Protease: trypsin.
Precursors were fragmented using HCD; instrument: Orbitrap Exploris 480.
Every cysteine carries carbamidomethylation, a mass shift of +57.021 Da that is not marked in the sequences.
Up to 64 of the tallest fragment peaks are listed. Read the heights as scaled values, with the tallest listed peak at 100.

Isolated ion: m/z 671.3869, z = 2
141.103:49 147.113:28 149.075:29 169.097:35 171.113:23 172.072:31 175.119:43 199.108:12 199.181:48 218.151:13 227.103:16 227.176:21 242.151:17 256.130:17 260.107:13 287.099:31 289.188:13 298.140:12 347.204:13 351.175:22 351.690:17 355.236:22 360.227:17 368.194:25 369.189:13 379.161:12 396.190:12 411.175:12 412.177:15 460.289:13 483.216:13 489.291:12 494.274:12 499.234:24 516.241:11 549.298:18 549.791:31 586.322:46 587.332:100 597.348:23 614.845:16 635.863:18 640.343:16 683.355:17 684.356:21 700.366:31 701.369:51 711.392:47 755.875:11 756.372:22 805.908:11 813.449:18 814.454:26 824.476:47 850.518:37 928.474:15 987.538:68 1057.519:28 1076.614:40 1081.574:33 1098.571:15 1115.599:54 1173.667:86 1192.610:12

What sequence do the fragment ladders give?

In neutral form, the 2+ precursor at m/z 671.3869 has a mass of 1340.759 Da.

y ions in order from the C-terminus, measured from water plus a proton (19.018):
y1 175.119: +156.101 = R
y3 347.204: +172.085 = a gap that may be A + T (this step gives no order)
y4 460.289: +113.085 = L/I
y5 597.348: +137.059 = H
y6 711.392: +114.044 = N
y7 824.476: +113.084 = L/I
y8 987.538: +163.062 = Y
y9 1115.599: +128.061 = Q
Subtracting the last y ion from MH+: 226.17 = possibly L/I + L/I

b ions in order from the N-terminus, measured from a proton (1.007):
b2 227.176: +226.169 = possibly L/I + L/I
b3 355.236: +128.060 = Q

Reading, N- to C-terminus: {226.169}QYLNHL{172.085}R (unresolved stretches are given as masses). Leu and Ile weigh the same, so both are written L.

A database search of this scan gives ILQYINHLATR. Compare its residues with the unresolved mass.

226.169 Da is IL, whose residues add up to 226.168.
172.085 Da is AT, whose residues add up to 172.085.
Total: 1340.756 Da calculated, 1340.759 Da from the precursor.

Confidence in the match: very strong, 99%
Interpreted peaks:
175.12 → y1
347.20 → y3
460.29 → y4
597.35 → y5
711.39 → y6
824.48 → y7
987.54 → y8
494.27 → y8++
1115.60 → y9
614.85 → y10++
227.18 → b2
355.24 → b3
1098.57 → y9-NH3
549.30 → y9-H2O++
549.79 → y9-NH3++
199.18 → a2